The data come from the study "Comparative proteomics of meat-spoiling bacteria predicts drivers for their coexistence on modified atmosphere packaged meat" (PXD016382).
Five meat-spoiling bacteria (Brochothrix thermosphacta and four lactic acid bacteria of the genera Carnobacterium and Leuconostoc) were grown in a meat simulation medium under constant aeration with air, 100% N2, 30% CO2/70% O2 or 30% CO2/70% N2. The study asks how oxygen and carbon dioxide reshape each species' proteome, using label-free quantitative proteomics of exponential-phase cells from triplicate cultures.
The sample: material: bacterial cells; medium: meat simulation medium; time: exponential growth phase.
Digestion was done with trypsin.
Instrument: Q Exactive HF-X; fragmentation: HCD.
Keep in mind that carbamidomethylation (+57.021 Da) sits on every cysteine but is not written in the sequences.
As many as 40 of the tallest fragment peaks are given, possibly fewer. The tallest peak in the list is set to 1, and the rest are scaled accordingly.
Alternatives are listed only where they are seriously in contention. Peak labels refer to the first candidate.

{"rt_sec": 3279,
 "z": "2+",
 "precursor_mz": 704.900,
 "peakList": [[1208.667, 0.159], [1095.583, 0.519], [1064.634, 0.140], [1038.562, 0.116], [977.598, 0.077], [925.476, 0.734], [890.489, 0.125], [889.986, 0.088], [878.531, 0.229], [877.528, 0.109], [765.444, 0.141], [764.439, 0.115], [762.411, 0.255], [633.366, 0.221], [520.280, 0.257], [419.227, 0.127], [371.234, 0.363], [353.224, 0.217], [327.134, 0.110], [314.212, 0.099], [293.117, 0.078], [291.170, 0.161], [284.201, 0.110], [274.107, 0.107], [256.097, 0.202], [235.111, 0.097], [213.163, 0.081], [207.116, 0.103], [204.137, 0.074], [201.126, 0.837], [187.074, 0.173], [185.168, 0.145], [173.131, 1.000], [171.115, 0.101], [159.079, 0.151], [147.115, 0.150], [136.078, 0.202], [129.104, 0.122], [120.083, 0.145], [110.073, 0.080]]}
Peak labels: 147.12 y1 | 204.14 y2 | 291.17 y3 | 419.23 y4 | 520.28 y5 | 633.37 y6 | 762.41 y7 | 925.48 y8 | 1038.56 y9 | 1095.58 y10 | 1208.67 y11 | 201.13 b2 | 314.21 b3 | 371.23 b4 | 129.10 y1-H2O | 353.22 b4-H2O | 173.13 a2 | 171.12 internal-IG | 284.20 internal-IIG | 293.12 internal-YE | 136.08 imm. Y
Proposed peptide: SIIGIYELTQSGK
Estimated probability: 99%
Modifications: none
Molecular formula: C63H105N15O21
Intensity explained: 71%
Bonds covered: 11 of 12
Source protein: Glutamine ABC transporter substrate-binding protein GlnH (BTBSAS_90038, A0A1D2L6T5)
Neutral mass: 1407.785 Da